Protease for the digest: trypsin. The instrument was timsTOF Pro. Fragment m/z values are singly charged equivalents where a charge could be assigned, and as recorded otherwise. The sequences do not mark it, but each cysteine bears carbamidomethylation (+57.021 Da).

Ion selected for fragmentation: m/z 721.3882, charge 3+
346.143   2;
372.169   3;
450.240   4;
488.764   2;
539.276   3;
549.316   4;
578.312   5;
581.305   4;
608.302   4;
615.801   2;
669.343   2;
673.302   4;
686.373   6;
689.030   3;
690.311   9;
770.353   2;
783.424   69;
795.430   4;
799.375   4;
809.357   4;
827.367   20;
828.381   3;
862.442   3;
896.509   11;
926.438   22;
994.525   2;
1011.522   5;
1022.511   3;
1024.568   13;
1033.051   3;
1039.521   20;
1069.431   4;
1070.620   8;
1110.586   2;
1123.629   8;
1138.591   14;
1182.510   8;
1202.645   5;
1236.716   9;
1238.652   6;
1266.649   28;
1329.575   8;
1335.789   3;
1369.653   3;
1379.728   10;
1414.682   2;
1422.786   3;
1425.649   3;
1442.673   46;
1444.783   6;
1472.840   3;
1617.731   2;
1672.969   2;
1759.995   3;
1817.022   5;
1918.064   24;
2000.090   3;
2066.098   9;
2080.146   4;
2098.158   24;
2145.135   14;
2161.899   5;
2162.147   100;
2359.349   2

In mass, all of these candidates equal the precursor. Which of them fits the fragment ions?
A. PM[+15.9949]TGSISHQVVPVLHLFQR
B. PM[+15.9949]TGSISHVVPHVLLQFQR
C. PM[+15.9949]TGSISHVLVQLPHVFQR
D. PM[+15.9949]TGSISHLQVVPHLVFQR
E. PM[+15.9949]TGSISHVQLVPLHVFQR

Candidate C, PM[+15.9949]TGSISHVLVQLPHVFQR. Matched fragment ions of the b and y series: 12 for A, 15 for B, 24 for C, 15 for D and 18 for E.

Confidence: 98%
Assignments:
2162.147 p
783.424 y(6)
1266.649 b(12)
1918.064 y(17)
926.438 b(9)
827.367 b(8)
1039.521 b(10)
1138.591 b(11)
1024.568 y(8)
896.509 y(7)
1379.728 b(13)
690.311 b(7)
1236.716 y(10)
1123.629 y(9)
1238.652 a(12)
686.373 y(5)
1817.022 y(16)
1202.645 b(12)-CH4SO
1011.522 a(10)
809.357 b(8)-H2O
450.240 y(3)
799.375 a(8)
549.316 y(4)
1335.789 y(11)
1033.051 y(18)^2
1472.840 y(12)
1759.995 y(15)
862.442 b(9)-CH4SO
1672.969 y(14)
994.525 b(18)^2
346.143 b(3)
669.343 y(5)-NH3